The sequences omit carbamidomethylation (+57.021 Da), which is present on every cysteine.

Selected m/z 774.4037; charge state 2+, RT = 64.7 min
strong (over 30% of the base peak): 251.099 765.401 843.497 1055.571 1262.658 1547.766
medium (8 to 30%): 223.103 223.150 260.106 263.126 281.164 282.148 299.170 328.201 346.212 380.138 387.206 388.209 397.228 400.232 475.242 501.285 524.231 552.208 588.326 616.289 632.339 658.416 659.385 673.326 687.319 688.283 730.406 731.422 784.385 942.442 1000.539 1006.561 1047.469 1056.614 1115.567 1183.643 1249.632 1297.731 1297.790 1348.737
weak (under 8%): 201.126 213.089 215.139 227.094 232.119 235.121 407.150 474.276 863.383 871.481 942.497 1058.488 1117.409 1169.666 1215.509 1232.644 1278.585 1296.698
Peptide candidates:
- QAVDQYLAAIEQAK (99%)
Molecular formula: C68H110N18O23
Calculated monoisotopic mass: 1546.7991 Da
Precursor mass error: -4.1 ppm
Matched intensity: 42%
Fragment assignments: y2-NH3 (201.13), b3-H2O (281.16), b3-NH3 (282.15), b3 (299.17), y3 (346.21), y4 (475.24), y5 (588.33), y6 (659.39), b6-H2O (687.32), b6-NH3 (688.28), y7 (730.41), precursor-H2O²⁺ (765.40), y8 (843.50), y9 (1006.56), b10-H2O (1055.57), y11 (1249.63), y12 (1348.74)

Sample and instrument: The sample originates from Oncorhynchus mykiss. Rainbow trout were bath-exposed to Yersinia ruckeri biotype 1 (CSF007-82) or biotype 2 (A7959-11), or mock-exposed to sterile broth, and the posterior intestinal mucosa was sampled to profile proteome changes. Pools of three fish form three biological replicates per group; these runs are the information-dependent acquisition runs at 3 days post exposure. Sample conditions: material: posterior intestinal mucosa; treatment: Yersinia ruckeri biotype 1 (CSF007-82) bath exposure; time: 3 days post exposure; extract: FASP tryptic digest. Proteins were digested with trypsin. The measurements were made on TripleTOF 5600.